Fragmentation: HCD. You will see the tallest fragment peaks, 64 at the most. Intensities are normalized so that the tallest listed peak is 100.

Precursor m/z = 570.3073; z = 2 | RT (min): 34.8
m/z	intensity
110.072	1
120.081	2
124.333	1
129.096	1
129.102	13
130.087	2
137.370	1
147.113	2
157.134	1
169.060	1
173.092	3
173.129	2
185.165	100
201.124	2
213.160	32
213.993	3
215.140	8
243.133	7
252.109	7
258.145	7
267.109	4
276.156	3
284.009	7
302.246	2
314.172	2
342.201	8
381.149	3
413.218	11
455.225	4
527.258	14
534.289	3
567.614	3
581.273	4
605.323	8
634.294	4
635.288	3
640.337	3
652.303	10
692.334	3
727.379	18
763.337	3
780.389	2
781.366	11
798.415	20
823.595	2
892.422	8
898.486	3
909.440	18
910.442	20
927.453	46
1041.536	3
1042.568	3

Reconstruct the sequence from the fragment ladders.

Precursor neutral mass is 1138.600 Da (m/z 570.3073, charge state 2+).

y ladder, read from the C-terminal end, beginning with water plus a proton (19.018):
y1 147.113: +128.095 = K
y2 276.156: +129.043 = E
y3 413.218: +137.062 = H
y4 527.258: +114.040 = N
y5 640.337: +113.079 = L/I
y6 727.379: +87.042 = S
y7 798.415: +71.036 = A
y8 927.453: +129.038 = E
Remaining mass between the last y ion and MH+: 212.15 = possibly L/I + V

b series, read from the N-terminus, starting from a proton (1.007):
b2 213.160: +212.153 = possibly L/I + V
b3 342.201: +129.041 = E

The steps fix [gap 212.153]EASLNHEK, where a mass stands for residues that they leave open. I and L are not distinguished.

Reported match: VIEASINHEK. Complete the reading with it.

- VI: calculated 212.152, observed 212.153
Peptide mass: 1138.598 Da (calculated).

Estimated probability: 99%
Peak identities:
m/z 185.165: a2
m/z 927.453: y8
m/z 213.160: b2
m/z 798.415: y7
m/z 910.442: y8-NH3
m/z 909.440: y8-H2O
m/z 727.379: y6
m/z 527.258: y4
m/z 129.102: y1-H2O
m/z 413.218: y3
m/z 215.140: internal IE-CO
m/z 342.201: b3
m/z 243.133: internal IE
m/z 252.109: internal NH
m/z 258.145: y2-H2O
m/z 267.109: internal HE
m/z 455.225: y8-H2O^2
m/z 276.156: y2
m/z 640.337: y5
m/z 381.149: internal NHE
m/z 147.113: y1
m/z 780.389: y7-H2O
m/z 314.172: internal IEA
m/z 173.129: internal SI-CO
m/z 130.087: y1-NH3
m/z 201.124: internal SI
m/z 110.072: H immonium